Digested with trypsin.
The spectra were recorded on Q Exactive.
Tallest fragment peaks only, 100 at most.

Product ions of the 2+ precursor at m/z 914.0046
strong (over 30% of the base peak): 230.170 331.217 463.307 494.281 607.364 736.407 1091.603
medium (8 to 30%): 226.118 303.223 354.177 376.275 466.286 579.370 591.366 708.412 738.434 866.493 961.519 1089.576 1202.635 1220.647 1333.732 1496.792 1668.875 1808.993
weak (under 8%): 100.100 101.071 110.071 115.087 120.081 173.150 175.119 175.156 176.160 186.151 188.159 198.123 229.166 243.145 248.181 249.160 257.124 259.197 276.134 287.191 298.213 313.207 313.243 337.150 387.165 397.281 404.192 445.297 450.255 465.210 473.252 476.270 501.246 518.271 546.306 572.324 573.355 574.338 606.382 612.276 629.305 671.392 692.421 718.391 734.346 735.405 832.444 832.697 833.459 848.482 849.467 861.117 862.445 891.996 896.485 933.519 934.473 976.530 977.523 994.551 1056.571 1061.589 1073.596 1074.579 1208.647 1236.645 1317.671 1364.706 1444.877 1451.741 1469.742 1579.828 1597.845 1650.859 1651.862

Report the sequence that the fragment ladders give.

The uncharged mass of the precursor at m/z 914.0046 (2+) is 1825.995 Da.

y ladder, read from the C-terminal end, beginning with water plus a proton (19.018):
y1 376.275: +357.257 = K(+229.16)
y2 463.307: +87.032 = S
y3 591.366: +128.059 = Q
y4 738.434: +147.068 = F
y5 866.493: +128.059 = Q
y6 994.551: +128.058 = Q
y7 1091.603: +97.052 = P
y8 1220.647: +129.044 = E
y9 1333.732: +113.085 = L/I
y10 1496.792: +163.060 = Y
Last y ion to MH+: 330.21 = T with the terminal +229.16

Here is the b series, read from the N-terminus and starting from a proton (1.007):
b1 331.217: +330.210 = T with the terminal +229.16
b2 494.281: +163.064 = Y
b3 607.364: +113.083 = L/I
b4 736.407: +129.043 = E
b5 833.459: +97.052 = P
b6 961.519: +128.060 = Q
b7 1089.576: +128.057 = Q
b8 1236.645: +147.069 = F
b9 1364.706: +128.061 = Q
b10 1451.741: +87.035 = S
Interval from the last b ion to the full peptide (MH+ less H2O): 357.25 = K(+229.16)

The spectrum matches (tmt)-TYIEPQQFQSK(tmt), whose calculated mass is 1825.998 Da. The masses do not tell L from I, so that choice is not read from the ladders.

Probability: 99%
Matched peaks: 376.275 (y1+), 463.307 (y2+), 591.366 (y3+), 738.434 (y4+), 866.493 (y5+), 994.551 (y6+), 1091.603 (y7+), 546.306 (y7++), 1220.647 (y8+), 1333.732 (y9+), 1496.792 (y10+), 331.217 (b1+), 494.281 (b2+), 607.364 (b3+), 736.407 (b4+), 833.459 (b5+), 961.519 (b6+), 1089.576 (b7+), 1236.645 (b8+), 1364.706 (b9+), 1451.741 (b10+), 445.297 (y2-H2O+), 573.355 (y3-H2O+), 574.338 (y3-NH3+), 848.482 (y5-H2O+), 849.467 (y5-NH3+), 977.523 (y6-NH3+), 1073.596 (y7-H2O+), 1074.579 (y7-NH3+), 1202.635 (y8-H2O+), 476.270 (b2-H2O+), 718.391 (b4-H2O+), 303.223 (a1+), 466.286 (a2+), 579.370 (a3+), 708.412 (a4+), 933.519 (a6+), 1061.589 (a7+), 1208.647 (a8+), 198.123 (PQ-CO internal), 226.118 (PQ internal), 257.124 (QQ internal), 276.134 (QF internal), 354.177 (PQQ internal), 404.192 (QQF internal), 501.246 (PQQF internal), 629.305 (PQQFQ internal), 101.071 (Imm-Q), 120.081 (Imm-F), 230.170 (tag ion)